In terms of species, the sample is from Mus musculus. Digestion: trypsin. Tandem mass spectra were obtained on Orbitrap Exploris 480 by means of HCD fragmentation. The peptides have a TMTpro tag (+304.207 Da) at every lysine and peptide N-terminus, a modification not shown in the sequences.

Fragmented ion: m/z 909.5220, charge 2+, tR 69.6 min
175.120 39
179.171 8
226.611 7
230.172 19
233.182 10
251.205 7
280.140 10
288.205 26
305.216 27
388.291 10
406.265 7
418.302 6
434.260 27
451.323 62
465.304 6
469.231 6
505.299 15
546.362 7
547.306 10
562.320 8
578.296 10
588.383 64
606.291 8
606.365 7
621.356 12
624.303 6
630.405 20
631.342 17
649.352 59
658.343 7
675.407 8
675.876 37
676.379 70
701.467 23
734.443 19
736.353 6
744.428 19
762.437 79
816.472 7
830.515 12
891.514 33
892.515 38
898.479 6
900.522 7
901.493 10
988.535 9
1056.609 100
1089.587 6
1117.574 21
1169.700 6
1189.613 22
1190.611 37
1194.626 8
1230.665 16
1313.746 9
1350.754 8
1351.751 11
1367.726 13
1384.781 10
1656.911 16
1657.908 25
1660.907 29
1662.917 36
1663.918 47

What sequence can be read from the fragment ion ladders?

Given a precursor m/z of 909.5220 and a charge of 2+, the neutral mass equals 1817.029 Da.

y series, C-terminal residue first, counted from water plus a proton (19.018):
y1 451.323: +432.305 = K(+304.21)
y2 588.383: +137.060 = H
y3 701.467: +113.084 = L/I
y4 830.515: +129.048 = E
y6 1056.609: +226.094 = possibly E + P
y7 1169.700: +113.091 = L/I
y9 1313.746: +144.046 = possibly G + S
y10 1384.781: +71.035 = A
Gap from the last y ion to MH+: 433.26 = E with the terminal +304.21

Series: b; read from: N-terminus; start: a proton (1.007):
b1 434.260: +433.253 = E with the terminal +304.21
b2 505.299: +71.039 = A
b3 562.320: +57.021 = G
b4 649.352: +87.032 = S
b5 762.437: +113.085 = L/I
b7 988.535: +226.098 = possibly E + P
b8 1117.574: +129.039 = E
b9 1230.665: +113.091 = L/I
b10 1367.726: +137.061 = H
Remainder from the last b ion to MH+ minus water: 432.30 = K(+304.21)

Combined: EAGSL[gap 226.098]ELHK. These steps give only the mass of each gap. Mass does not tell L from I, so L stands for either.

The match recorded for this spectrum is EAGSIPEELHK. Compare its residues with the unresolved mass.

The gap of 226.098 is PE, calculated 226.095.
Total: 1817.018 Da calculated, 1817.029 Da from the precursor.

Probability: 99%
Ions assigned: 305.216 (tag ion), 406.265 (a1), 434.260 (b1), 451.323 (y1), 469.231 (int. IPEE), 505.299 (b2), 562.320 (b3), 588.383 (y2), 606.291 (int. PEELH), 621.356 (a4), 631.342 (b4-H2O), 649.352 (b4), 701.467 (y3), 734.443 (a5), 744.428 (b5-H2O), 762.437 (b5), 830.515 (y4), 900.522 (parent-H2O(2+)), 988.535 (b7), 1056.609 (y6), 1089.587 (a8), 1117.574 (b8), 1169.700 (y7), 1230.665 (b9), 1313.746 (y9), 1367.726 (b10), 1384.781 (y10)